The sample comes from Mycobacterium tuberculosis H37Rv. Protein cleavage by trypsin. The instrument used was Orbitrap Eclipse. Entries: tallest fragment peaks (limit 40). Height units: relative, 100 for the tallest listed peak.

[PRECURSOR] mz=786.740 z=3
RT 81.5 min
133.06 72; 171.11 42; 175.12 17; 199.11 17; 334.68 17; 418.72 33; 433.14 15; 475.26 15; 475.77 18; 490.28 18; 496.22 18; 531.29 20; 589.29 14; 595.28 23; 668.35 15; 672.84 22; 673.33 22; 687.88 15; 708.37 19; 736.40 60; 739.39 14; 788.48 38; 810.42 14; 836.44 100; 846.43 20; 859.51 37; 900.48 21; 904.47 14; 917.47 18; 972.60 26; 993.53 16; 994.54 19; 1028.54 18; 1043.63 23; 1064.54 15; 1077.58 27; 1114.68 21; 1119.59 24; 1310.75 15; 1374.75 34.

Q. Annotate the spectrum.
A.
836.44	y8
418.72	y8 2+
595.28	b6
531.29	y5
708.37	b7
994.54	b10 M+1
475.77	y9 2+ M+1
496.22	b5
175.12	y1
334.68	y6 2+
993.53	b10
475.26	y9 2+
1064.54	y10
668.35	y6
739.39	y7
904.47	b9-H2O
810.42	b16 2+

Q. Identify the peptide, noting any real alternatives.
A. DVSGHVITLATAEDLPAHGEAVR
Confidence: 99%
Probably mixed in: ANTTAAALAGLKPAFR, charge 2, m/z 786.95; its peaks: y4 490.28, y7 788.48, y8 859.51, y9 972.60, y10 1043.63, y11 1114.68